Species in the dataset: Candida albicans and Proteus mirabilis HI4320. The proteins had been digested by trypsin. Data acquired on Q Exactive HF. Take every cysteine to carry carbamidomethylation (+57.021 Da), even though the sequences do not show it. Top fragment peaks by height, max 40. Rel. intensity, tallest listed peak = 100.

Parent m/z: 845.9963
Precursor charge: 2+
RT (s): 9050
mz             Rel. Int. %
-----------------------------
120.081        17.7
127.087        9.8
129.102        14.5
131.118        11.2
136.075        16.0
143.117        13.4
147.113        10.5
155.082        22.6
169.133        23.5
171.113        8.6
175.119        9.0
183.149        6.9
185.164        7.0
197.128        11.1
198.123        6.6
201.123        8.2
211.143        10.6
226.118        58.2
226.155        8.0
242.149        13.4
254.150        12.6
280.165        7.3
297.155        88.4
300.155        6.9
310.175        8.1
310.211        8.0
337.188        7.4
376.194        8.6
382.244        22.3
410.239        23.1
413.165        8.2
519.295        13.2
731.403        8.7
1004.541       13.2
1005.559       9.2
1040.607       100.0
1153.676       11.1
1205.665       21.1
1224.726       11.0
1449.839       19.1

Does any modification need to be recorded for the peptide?
No reportable modification.

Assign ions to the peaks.
y1 +R (175.119); y3 +NS (376.194); y6 +IIE (731.403); y9 +PLV (1040.607); y11 +AI (1224.726); y13 +PQ (1449.839); b2 +LQ (242.149); PQA internal (297.155); PLV internal (310.211); PQAI internal (410.239)

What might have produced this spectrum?
LQPQAIPLVIIENSR [99%]

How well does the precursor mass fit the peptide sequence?
m/z calculated: 845.9962. Resulting error: +0.2 ppm.